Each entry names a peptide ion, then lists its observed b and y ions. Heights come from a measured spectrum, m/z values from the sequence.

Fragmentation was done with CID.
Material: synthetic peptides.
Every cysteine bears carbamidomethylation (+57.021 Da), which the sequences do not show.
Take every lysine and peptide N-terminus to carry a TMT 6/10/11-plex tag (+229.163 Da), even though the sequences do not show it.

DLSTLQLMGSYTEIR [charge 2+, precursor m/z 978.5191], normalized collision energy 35
peak 288.203 / 14 y2
peak 345.197 / 39 b1
peak 417.246 / 3 y3
peak 458.281 / 22 b2
peak 518.293 / 6 y4
peak 545.313 / 24 b3
peak 599.300 / 3 y10++
peak 646.361 / 34 b4
peak 655.842 / 4 y11++
peak 681.357 / 10 y5
peak 706.366 / 2 y12++
peak 759.445 / 32 b5
peak 768.389 / 13 y6
peak 806.424 / 6 y14++
peak 825.410 / 57 y7
peak 887.504 / 75 b6
peak 956.451 / 100 y8
peak 1000.588 / 48 b7
peak 1069.535 / 43 y9
peak 1131.628 / 34 b8
peak 1188.650 / 13 b9
peak 1197.593 / 36 y10
peak 1275.682 / 10 b10
peak 1310.677 / 23 y11
peak 1411.725 / 19 y12
peak 1438.745 / 4 b11
peak 1498.757 / 24 y13
peak 1539.793 / 3 b12
peak 1611.841 / 18 y14
peak 1668.835 / 16 b13
peak 1781.919 / 7 b14

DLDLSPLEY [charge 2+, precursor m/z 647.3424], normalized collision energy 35
peak 311.124 / 3 y2
peak 521.261 / 49 y4
peak 573.308 / 3 b3
peak 608.293 / 10 y5
peak 686.392 / 19 b4
peak 773.424 / 100 b5
peak 983.561 / 14 b7
peak 1112.604 / 12 b8

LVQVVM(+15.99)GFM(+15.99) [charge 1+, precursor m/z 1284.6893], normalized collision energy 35
peak 442.323 / 7 b2
peak 517.179 / 2 y4
peak 570.381 / 28 b3
peak 616.247 / 2 y5
peak 669.450 / 41 b4
peak 715.315 / 2 y6
peak 768.518 / 68 b5
peak 843.374 / 4 y7
peak 915.553 / 33 b6
peak 942.442 / 3 y8
peak 972.575 / 20 b7
peak 1119.643 / 100 b8

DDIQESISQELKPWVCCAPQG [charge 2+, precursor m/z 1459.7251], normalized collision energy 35
peak 460.224 / 8 b2
peak 573.308 / 5 b3
peak 692.249 / 3 y6
peak 701.367 / 9 b4
peak 830.409 / 14 b5
peak 917.441 / 14 b6
peak 923.004 / 27 b12++
peak 971.530 / 4 b13++
peak 1030.525 / 14 b7
peak 1064.570 / 12 b14++
peak 1074.450 / 37 y9
peak 1114.104 / 21 b15++
peak 1117.557 / 9 b8
peak 1173.575 / 1 y18++
peak 1194.120 / 11 b16++
peak 1245.616 / 10 b9
peak 1274.135 / 28 b17++
peak 1287.630 / 4 y20++
peak 1309.653 / 68 b18++
peak 1358.180 / 4 b19++
peak 1374.659 / 24 b10
peak 1422.209 / 9 b20++
peak 1431.707 / 16 y10
peak 1487.743 / 16 b11
peak 1544.792 / 9 y11
peak 1673.834 / 8 y12
peak 1801.893 / 4 y13
peak 1845.001 / 100 b12
peak 1888.925 / 10 y14

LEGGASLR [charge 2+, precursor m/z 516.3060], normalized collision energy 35
peak 175.119 / 52 y1
peak 288.203 / 8 y2
peak 343.254 / 37 b1
peak 345.182 / 3 y7++
peak 375.235 / 6 y3
peak 446.272 / 2 y4
peak 472.297 / 76 b2
peak 503.294 / 12 y5
peak 529.318 / 8 b3
peak 560.315 / 86 y6
peak 586.340 / 17 b4
peak 657.377 / 47 b5
peak 689.358 / 68 y7
peak 744.409 / 100 b6
peak 857.493 / 66 b7

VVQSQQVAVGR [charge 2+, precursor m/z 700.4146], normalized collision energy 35
peak 232.140 / 8 y2
peak 315.190 / 1 y6++
peak 329.239 / 60 b1
peak 331.209 / 9 y3
peak 402.246 / 14 y4
peak 422.735 / 1 y8++
peak 428.307 / 40 b2
peak 501.314 / 12 y5
peak 536.299 / 3 y10++
peak 556.366 / 68 b3
peak 629.373 / 16 y6
peak 643.398 / 21 b4
peak 757.432 / 12 y7
peak 771.456 / 16 b5
peak 844.464 / 41 y8
peak 899.515 / 26 b6
peak 972.522 / 49 y9
peak 998.583 / 25 b7
peak 1069.620 / 25 b8
peak 1071.591 / 100 y10
peak 1168.689 / 16 b9
peak 1225.710 / 16 b10